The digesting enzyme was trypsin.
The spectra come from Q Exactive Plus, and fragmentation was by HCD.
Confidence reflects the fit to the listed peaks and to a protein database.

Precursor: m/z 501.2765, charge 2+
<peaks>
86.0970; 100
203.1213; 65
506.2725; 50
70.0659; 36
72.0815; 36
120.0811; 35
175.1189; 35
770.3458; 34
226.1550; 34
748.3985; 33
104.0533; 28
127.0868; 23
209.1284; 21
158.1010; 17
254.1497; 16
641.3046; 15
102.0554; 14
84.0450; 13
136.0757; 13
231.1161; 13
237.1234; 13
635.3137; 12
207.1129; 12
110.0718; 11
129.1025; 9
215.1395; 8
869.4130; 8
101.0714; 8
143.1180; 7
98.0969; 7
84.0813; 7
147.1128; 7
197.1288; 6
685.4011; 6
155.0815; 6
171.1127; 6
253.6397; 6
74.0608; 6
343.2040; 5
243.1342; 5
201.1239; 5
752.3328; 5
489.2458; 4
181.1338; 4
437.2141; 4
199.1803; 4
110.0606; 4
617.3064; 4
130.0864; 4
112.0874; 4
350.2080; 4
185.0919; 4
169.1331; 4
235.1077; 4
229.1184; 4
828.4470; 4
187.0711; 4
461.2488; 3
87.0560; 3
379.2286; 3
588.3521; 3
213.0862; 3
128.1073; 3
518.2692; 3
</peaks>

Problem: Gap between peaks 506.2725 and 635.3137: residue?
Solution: A residue mass of 129.0426, that of glutamate (E), matches the observed gap of 129.0412.

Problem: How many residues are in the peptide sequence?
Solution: 8 residues.

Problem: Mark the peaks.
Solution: 175.12 y1; 506.27 y4; 253.64 y4²⁺; 635.31 y5; 748.40 y6; 155.08 b1; 254.15 b2; 489.25 y4-NH3; 617.31 y5-H2O; 237.12 b2-NH3; 350.21 b3-NH3; 127.09 a1; 226.16 a2; 185.09 internal PS; 207.11 internal SF-CO; 215.14 internal LE-CO; 235.11 internal SF; 243.13 internal LE; 70.07 immonium P; 72.08 immonium V; 84.05 immonium E-H2O; 86.10 immonium L/I; 101.07 immonium Q; 102.06 immonium E; 112.09 immonium R-NH3; 120.08 immonium F

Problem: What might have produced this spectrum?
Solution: [+26.0157]-QVLEPSFR (fairly confident, 85%)

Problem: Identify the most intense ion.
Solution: It is immonium L/I at m/z 86.0970: the immonium ion of leucine or isoleucine.

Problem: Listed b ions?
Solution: b1 and b2.